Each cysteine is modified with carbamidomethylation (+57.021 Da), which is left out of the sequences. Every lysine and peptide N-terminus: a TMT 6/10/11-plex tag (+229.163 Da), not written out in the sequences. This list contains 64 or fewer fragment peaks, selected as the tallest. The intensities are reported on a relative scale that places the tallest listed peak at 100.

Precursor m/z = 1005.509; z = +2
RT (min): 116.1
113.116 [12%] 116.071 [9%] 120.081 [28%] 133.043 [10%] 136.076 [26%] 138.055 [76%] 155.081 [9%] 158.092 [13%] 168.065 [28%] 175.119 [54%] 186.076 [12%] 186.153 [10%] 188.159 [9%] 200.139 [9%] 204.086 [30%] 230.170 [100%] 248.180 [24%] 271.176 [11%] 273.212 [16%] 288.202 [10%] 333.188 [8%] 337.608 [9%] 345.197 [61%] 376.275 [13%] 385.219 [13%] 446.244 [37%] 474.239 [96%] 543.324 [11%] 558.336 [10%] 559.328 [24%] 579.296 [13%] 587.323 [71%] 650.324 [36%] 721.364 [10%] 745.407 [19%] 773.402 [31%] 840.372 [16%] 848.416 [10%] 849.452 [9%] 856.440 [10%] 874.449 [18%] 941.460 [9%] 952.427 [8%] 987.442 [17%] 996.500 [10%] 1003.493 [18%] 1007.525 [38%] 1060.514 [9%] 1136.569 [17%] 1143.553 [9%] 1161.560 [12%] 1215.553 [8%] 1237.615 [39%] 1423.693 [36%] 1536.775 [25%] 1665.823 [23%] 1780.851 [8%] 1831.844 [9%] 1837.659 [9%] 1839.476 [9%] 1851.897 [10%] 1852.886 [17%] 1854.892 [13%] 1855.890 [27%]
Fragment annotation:
175.119 → y1
288.202 → y2
558.336 → y5
849.452 → y7
1007.525 → y9
1136.569 → y10
1237.615 → y11
1423.693 → y12
1536.775 → y13
1665.823 → y14
345.197 → b1
474.239 → b2
587.323 → b3
773.402 → b4
874.449 → b5
1003.493 → b6
1060.514 → b7
1161.560 → b8
158.092 → y1-NH3
271.176 → y2-NH3
385.219 → y3-NH3
856.440 → b5-H2O
1143.553 → b8-H2O
446.244 → a2
559.328 → a3
745.407 → a4
996.500 → p-H2O^2
136.076 → imm. Y
230.170 → intact tag
Peptide call: DELWTEGTYQGVNLR [99%]
PTMs: only the fixed ones
Molecular formula: C86[13C]4H137N22[15N]O29
Monoisotopic mass: 2009.0057 Da
From protein: Matrix metalloproteinase-19 (Mmp19, Q9JHI0)
Protein positions: 194-208
Taxon: Mus musculus
Order not fixed by the main ion series: Y9-Q10, G11-N13

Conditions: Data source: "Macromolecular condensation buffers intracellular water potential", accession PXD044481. Organism of origin: Mus musculus. The sample: material: primary lung fibroblasts; tmt channels: control, hypoosmotic, hyperosmotic, low temperature, high temperature (duplicates) mixed in one run. Proteins were digested with trypsin. Tandem mass spectra were obtained on Q Exactive by means of HCD fragmentation.